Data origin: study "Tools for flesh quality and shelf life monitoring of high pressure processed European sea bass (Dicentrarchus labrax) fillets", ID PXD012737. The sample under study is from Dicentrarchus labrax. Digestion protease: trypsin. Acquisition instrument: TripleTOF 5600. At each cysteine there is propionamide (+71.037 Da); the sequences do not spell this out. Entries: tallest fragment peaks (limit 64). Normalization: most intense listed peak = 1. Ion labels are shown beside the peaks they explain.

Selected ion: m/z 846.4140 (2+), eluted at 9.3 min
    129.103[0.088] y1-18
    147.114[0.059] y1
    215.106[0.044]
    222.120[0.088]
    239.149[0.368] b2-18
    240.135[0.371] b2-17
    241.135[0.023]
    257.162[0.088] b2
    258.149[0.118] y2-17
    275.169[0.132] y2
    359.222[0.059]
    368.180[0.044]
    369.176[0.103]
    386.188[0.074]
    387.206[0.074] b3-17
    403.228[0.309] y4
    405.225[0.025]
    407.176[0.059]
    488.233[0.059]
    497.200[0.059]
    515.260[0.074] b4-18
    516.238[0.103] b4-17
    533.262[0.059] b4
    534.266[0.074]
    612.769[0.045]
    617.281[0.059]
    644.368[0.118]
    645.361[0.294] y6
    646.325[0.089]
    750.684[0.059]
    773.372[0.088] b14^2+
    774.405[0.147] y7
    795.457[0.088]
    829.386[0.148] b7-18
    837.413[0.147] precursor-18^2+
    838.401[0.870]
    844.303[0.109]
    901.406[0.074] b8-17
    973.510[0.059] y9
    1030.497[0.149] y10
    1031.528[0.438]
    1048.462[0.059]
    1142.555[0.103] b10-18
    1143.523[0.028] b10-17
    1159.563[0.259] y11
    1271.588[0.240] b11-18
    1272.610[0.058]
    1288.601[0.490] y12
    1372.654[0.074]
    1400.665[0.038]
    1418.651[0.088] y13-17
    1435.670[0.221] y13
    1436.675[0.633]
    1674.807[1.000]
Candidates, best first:
  QKFEEGQAELEGAQK - 0.99
PTMs: none; Formula: C72H114N20O27; Precursor mass error: -1.6 ppm; Explained intensity: 50%; Cleavages seen: 10 of 14; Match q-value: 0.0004; Precursor neutral mass: 1690.813 Da